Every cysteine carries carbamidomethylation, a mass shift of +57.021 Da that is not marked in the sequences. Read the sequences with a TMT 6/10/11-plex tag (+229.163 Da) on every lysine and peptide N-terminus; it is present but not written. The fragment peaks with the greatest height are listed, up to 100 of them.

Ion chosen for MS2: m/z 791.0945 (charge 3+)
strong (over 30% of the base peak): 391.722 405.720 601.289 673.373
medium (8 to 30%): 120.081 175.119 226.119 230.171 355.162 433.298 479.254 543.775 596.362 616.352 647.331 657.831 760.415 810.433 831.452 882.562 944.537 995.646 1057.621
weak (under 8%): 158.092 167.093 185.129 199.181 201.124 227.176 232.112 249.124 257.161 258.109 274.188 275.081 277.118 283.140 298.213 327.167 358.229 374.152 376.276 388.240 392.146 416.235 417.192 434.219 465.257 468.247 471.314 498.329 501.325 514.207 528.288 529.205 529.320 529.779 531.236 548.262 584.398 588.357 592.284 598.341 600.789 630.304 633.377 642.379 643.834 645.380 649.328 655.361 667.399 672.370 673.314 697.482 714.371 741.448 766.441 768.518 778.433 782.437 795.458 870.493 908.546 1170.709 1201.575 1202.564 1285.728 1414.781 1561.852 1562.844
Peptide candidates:
* GELSGHFEDLLLAIVNCVR | 99%
Mods: only the fixed ones
Chemical formula: C102[13C]4H172N27[15N]O31S
Calculated monoisotopic mass: 2370.2569 Da
Mass error: +2.0 ppm
Matched intensity: 72%
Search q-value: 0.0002
Species: Homo sapiens
Neutral mass: 2370.262 Da
Stretches of unproven order: G1-E2
Matched peaks: y1+ 175.12 | y2+ 274.19 | y3+ 434.22 | y4+ 548.26 | y5+ 647.33 | y6+ 760.42 | y7+ 831.45 | y8+ 944.54 | y9+ 1057.62 | y10+ 1170.71 | y11+ 1285.73 | y12+ 1414.78 | y13+ 1561.85 | b2+ 416.24 | b3+ 529.32 | b4+ 616.35 | b5+ 673.37 | b6+ 810.43 | b6++ 405.72 | b7++ 479.25 | b8++ 543.78 | b9+ 1201.58 | b9++ 601.29 | b10++ 657.83 | b11++ 714.37 | y1-NH3+ 158.09 | y2-NH3+ 257.16 | y3-NH3+ 417.19 | y4-NH3+ 531.24 | y5-NH3+ 630.30 | b4-H2O+ 598.34 | b5-H2O+ 655.36 | b9-H2O++ 592.28 | a2+ 388.24 | a3+ 501.33 | a4+ 588.36 | a5+ 645.38 | a6+ 782.44 | int. LA 185.13 | int. LL-CO 199.18 | int. LS 201.12 | int. LL 227.18 | int. FE-CO 249.12 | int. NC 275.08 | int. FE 277.12 | int. LLA 298.21 | int. VNC 374.15 | int. FED 392.15 | int. HFED 529.21 | imm F 120.08 | cleaved tag 230.17 | y13+ 13C 1562.84

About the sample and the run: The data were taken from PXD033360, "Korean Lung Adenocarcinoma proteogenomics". Sample: Homo sapiens. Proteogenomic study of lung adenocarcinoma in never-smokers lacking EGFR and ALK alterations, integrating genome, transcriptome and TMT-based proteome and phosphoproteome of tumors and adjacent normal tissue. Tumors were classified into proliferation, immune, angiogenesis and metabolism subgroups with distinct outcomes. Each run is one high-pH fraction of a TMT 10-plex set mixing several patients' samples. Conditions of this sample: material: lung tissue; clinical group: never-smoker lung adenocarcinoma without EGFR or ALK alteration; extract: tryptic peptides, high-pH reversed-phase fraction, global proteome; fraction: 3. The protease here was trypsin. How were the spectra acquired? On Q Exactive, using HCD.